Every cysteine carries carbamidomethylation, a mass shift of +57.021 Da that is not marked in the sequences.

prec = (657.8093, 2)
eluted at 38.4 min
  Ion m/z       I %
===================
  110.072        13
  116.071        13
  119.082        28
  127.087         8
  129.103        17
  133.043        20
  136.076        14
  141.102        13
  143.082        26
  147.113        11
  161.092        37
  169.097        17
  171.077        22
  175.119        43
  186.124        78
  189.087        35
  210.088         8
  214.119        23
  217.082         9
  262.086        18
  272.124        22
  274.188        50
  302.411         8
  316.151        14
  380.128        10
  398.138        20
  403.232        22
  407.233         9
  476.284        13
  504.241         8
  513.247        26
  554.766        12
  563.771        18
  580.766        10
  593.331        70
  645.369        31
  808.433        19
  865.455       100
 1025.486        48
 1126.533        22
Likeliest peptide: TSTCGYK[GG]EVR
Conf.: 99%
Mods: a diglycine remnant of ubiquitin on K7
Theoretical neutral mass: 1313.6034 Da
Matched intensity: 57%
Protein match: Integrator complex subunit 1 (INTS1, Q8N201)
Protein positions: 355-364
Precursor neutral mass: 1313.604 Da
Peptide ends: one end was not made by the enzyme
Labelled peaks:
| m/z | ion |
|---|---|
| 133.043 | immonium C(cam) |
| 136.076 | immonium Y |
| 161.092 | a2 |
| 171.077 | b2-H2O |
| 175.119 | y1 |
| 189.087 | b2 |
| 262.086 | int TC |
| 272.124 | b3-H2O |
| 274.188 | y2 |
| 403.232 | y3 |
| 504.241 | y7-H2O^2 |
| 513.247 | y7^2 |
| 554.766 | y8-H2O^2 |
| 563.771 | y8^2 |
| 645.369 | y4 |
| 808.433 | y5 |
| 865.455 | y6 |
| 1025.486 | y7 |
| 1126.533 | y8 |

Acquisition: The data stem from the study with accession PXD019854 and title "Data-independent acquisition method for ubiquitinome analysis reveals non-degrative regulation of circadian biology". The biological source of the sample is Homo sapiens. Proteolysis: trypsin. Spectra were recorded on Q Exactive using HCD fragmentation.